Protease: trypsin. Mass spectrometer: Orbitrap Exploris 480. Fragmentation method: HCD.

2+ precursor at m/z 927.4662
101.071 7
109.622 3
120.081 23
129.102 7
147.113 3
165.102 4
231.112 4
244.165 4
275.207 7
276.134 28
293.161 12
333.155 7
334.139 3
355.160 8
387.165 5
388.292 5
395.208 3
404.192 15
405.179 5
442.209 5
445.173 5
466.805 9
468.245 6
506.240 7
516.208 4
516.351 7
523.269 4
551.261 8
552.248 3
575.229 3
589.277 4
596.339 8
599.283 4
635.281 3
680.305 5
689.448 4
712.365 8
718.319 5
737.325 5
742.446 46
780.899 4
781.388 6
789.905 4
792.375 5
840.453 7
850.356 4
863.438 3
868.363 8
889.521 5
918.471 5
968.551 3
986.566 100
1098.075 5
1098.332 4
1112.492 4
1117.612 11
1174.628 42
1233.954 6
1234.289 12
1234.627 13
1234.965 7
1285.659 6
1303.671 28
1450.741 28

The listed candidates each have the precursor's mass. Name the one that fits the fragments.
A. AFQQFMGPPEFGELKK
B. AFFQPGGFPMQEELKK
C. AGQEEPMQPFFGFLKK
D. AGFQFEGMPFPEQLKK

D: AGFQFEGMPFPEQLKK.

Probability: 0.99
Fragment matches:
ion	m/z
y8	986.566
y6	742.446
y10	1174.628
y11	1303.671
y12	1450.741
b3	276.134
imm. F	120.081
b4	404.192
y9	1117.612
internal-PFPEQL	712.365
b8	868.363
internal-PEQLK	596.339
internal-PEQ	355.160
b5	551.261
internal-GFQ	333.155
a2	101.071
y1-H2O	129.102
y2	275.207
y4	516.351
internal-PEQL	468.245
y11-H2O	1285.659
y13-NH3 2+	781.388
y7	889.521
b4-NH3	387.165
y3	388.292
internal-QFE	405.179
b7	737.325
b6	680.305
y13 2+	789.905
b8-H2O	850.356
a5	523.269
y13-H2O 2+	780.899
b10	1112.492
internal-PFPEQ	599.283
y1	147.113
internal-FEG	334.139
y8-H2O	968.551
y14 2+	863.438
internal-FQFE	552.248